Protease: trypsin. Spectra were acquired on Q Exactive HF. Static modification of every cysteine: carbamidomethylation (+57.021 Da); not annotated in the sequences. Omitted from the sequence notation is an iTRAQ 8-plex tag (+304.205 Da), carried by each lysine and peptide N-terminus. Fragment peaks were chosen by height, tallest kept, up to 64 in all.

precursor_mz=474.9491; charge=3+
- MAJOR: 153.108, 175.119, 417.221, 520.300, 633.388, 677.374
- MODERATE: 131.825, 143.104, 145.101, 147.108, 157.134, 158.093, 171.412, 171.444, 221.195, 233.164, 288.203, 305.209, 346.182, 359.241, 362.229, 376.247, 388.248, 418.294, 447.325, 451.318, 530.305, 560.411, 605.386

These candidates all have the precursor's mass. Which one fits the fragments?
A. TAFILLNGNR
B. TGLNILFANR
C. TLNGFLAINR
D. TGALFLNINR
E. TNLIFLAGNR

TNLIFLAGNR, option E.

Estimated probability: 0.99
Peak identities: y1-NH3 at 158.09, y1 at 175.12, y3 at 346.18, y4 at 417.22, b2 at 520.30, y5 at 530.31, a3 at 605.39, b3 at 633.39, y6 at 677.37